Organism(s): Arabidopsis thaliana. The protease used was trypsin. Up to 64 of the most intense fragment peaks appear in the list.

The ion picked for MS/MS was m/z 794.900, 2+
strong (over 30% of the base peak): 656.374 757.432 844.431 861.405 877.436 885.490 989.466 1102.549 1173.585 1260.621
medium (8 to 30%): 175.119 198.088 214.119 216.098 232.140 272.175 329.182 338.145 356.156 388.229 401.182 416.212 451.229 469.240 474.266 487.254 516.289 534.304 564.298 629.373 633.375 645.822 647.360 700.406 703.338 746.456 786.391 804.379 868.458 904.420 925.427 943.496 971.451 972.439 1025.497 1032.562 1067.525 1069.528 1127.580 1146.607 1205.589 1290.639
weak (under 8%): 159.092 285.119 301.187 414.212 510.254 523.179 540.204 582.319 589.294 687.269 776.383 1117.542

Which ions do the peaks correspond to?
{"175.12": "y1", "232.14": "y2", "474.27": "y4", "589.29": "y5", "703.34": "y6", "804.38": "y7", "861.41": "y8", "989.47": "y9", "1102.55": "y10", "1173.59": "y11", "1260.62": "y12", "216.10": "b3", "329.18": "b4", "416.21": "b5", "487.25": "b6", "971.45": "y9-H2O", "972.44": "y9-NH3", "198.09": "b3-H2O", "469.24": "b6-H2O", "582.32": "b7-H2O", "868.46": "b10-H2O", "301.19": "a4", "786.39": "parent-NH3++"}

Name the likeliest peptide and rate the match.
* GSALSALQGTNDEIGR, confident

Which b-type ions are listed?
b3, b4, b5 and b6.

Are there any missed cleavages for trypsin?
Count: 0.

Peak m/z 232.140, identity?
The annotation at m/z 232.140 is y2, which stands for the last 2 residues (GR), charge 1+.